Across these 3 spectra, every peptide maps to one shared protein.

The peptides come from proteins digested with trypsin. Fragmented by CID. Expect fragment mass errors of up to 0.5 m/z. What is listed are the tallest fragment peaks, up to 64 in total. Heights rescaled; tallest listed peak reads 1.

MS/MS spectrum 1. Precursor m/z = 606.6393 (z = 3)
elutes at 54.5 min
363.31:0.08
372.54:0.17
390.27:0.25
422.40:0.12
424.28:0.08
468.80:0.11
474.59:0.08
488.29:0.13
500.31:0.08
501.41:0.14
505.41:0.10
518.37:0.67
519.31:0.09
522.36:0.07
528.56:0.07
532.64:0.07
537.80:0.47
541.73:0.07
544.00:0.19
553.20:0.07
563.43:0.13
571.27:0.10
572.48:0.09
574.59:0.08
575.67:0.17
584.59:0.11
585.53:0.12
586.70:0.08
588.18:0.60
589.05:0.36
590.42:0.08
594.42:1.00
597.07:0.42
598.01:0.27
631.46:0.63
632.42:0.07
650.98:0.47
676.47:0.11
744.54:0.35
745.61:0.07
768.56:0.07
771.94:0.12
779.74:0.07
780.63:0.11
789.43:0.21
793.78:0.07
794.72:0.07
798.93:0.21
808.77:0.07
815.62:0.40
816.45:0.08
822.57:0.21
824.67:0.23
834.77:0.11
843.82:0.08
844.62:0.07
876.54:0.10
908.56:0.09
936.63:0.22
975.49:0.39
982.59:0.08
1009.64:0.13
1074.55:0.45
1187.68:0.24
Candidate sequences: {"AVADM[+15.9949]AEGDVVLLQNTR": 0.99}
Fragment ions:
| m/z | ion |
|---|---|
| 390.27 | y3 |
| 518.37 | y4 |
| 631.46 | y5 |
| 744.54 | y6 |
| 422.40 | y7++ |
| 824.67 | y15++ |
| 876.54 | b9 |
| 975.49 | b10 |
| 488.29 | b10++ |
| 1074.55 | b11 |
| 537.80 | b11++ |
| 1187.68 | b12 |
| 594.42 | b12++ |
| 650.98 | b13++ |
| 771.94 | b15++ |
| 822.57 | b16++ |
| 500.31 | y4-H2O |
| 815.62 | y15-H2O++ |
| 585.53 | b12-H2O++ |
| 519.31 | y4 iso1 |
| 632.42 | y5 iso1 |
| 745.61 | y6 iso1 |

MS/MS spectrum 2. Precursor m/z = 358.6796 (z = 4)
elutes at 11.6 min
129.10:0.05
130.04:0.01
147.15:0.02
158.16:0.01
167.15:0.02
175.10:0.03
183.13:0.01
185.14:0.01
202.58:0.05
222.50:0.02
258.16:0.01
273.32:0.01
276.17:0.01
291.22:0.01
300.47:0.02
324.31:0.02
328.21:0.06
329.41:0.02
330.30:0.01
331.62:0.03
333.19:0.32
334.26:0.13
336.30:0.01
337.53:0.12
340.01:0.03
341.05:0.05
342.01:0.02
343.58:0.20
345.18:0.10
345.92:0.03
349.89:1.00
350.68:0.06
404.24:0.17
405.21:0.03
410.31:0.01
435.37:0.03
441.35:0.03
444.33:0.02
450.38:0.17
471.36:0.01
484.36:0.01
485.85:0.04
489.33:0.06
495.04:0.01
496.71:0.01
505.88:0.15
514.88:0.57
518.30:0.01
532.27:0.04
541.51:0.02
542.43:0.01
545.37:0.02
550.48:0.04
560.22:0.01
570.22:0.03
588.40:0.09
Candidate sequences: {"GKEETKPEEAGEK": 0.99}
Fragment ions:
| m/z | ion |
|---|---|
| 333.19 | y3 |
| 404.24 | y4 |
| 331.62 | y6++ |
| 337.53 | b6++ |
| 450.38 | b8++ |
| 514.88 | b9++ |
| 343.58 | b9+++ |
| 129.10 | y1-H2O |
| 505.88 | b9-H2O++ |
| 405.21 | y4 iso1 |

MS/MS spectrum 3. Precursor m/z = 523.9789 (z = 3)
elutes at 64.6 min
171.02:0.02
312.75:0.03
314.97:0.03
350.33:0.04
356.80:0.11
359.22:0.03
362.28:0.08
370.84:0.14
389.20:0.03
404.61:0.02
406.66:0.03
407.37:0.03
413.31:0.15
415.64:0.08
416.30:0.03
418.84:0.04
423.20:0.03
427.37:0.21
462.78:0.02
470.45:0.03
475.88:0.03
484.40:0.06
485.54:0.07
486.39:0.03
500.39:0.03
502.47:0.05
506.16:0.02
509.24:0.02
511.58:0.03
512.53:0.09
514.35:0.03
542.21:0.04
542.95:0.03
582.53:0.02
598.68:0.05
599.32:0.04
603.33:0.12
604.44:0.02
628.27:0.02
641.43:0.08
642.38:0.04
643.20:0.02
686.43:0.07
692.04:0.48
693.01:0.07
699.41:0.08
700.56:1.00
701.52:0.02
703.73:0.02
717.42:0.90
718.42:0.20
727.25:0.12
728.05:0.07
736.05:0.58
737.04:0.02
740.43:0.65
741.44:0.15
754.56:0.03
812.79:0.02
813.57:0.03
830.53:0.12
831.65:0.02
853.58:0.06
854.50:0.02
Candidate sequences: {"VADKLNVINTLLEK": 0.99}
Fragment ions:
| m/z | ion |
|---|---|
| 389.20 | y3 |
| 502.47 | y4 |
| 603.33 | y5 |
| 717.42 | y6 |
| 830.53 | y7 |
| 415.64 | y7++ |
| 700.56 | y12++ |
| 736.05 | y13++ |
| 641.43 | b6 |
| 740.43 | b7 |
| 370.84 | b7++ |
| 853.58 | b8 |
| 427.37 | b8++ |
| 699.41 | y6-H2O |
| 604.44 | y5 iso1 |
| 642.38 | b6 iso1 |
| 718.42 | y6 iso1 |
| 741.44 | b7 iso1 |
| 831.65 | y7 iso1 |
| 854.50 | b8 iso1 |

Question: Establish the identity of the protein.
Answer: Phosphoglycerate kinase (pgk, A0A1M6EF15, Butyrivibrio fibrisolvens).

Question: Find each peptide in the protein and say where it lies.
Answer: AVADMAEGDVVLLQNTR (106-122), GKEETKPEEAGEK (125-137), VADKLNVINTLLEK (211-224).

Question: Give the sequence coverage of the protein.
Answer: 44 of its 412 residues (11%).